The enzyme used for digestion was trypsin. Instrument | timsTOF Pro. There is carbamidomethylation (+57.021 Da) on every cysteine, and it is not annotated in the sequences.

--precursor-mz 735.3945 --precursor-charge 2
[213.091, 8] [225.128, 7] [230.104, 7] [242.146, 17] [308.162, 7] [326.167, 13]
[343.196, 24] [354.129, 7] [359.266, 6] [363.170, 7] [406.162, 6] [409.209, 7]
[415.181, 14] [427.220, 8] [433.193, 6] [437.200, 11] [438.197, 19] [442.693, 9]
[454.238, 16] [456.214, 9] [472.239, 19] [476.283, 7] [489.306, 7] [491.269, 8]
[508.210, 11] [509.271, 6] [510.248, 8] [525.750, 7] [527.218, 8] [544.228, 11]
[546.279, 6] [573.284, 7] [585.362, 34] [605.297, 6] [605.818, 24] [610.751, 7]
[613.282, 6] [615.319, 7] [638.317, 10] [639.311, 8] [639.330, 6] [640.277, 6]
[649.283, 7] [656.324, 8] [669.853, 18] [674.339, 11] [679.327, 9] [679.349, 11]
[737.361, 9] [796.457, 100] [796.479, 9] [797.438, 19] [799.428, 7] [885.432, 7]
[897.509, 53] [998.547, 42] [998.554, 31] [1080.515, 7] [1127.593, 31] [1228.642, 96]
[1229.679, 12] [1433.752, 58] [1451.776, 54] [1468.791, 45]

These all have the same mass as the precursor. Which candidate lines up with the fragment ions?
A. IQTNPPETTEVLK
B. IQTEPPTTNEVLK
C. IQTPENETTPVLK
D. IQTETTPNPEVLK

It is D, IQTETTPNPEVLK. How many b and y ions does each candidate match? 5 for A, 7 for B, 5 for C and 13 for D.

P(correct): 99%
Ion assignments: [(359.266, "y3"), (585.362, "y5"), (796.457, "y7"), (897.509, "y8"), (998.554, "y9"), (1127.593, "y10"), (1228.642, "y11"), (242.146, "b2"), (343.196, "b3"), (472.239, "b4"), (573.284, "b5"), (674.339, "b6"), (885.432, "b8"), (491.269, "y9-NH3^2"), (605.818, "y11-H2O^2"), (669.853, "y12-H2O^2"), (326.167, "b3-NH3"), (656.324, "b6-H2O"), (433.193, "TETT internal"), (438.197, "PNPE internal")]